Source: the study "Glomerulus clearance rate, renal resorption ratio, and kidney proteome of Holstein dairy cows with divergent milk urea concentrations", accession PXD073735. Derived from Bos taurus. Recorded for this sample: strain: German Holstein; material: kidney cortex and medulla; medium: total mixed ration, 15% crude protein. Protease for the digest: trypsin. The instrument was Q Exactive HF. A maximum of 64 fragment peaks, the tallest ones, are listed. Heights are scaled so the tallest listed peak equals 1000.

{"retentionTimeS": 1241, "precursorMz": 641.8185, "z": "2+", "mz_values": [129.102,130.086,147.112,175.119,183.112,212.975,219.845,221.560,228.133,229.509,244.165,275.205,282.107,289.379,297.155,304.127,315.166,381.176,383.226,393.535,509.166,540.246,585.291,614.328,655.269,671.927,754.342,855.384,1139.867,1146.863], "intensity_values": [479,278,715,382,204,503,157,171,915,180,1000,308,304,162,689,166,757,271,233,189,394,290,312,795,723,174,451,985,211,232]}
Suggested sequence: INSITVDNC[+47.9847]KK - 0.85
Modified residues: trioxidation on C9 | Molecular formula: C51H91N15O21S | Error: -0.8 ppm | Matched intensity: 55% | Organism: Bos taurus | Stretches of unproven order: I1-N2, N8-C9
Peak identities:
  147.112 y1
  275.205 y2
  540.246 y4
  655.269 y5
  754.342 y6
  855.384 y7
  228.133 b2
  315.166 b3
  129.102 y1-H2O
  130.086 y1-NH3
  297.155 b3-H2O
  509.166 int. DNC[+47.9847]K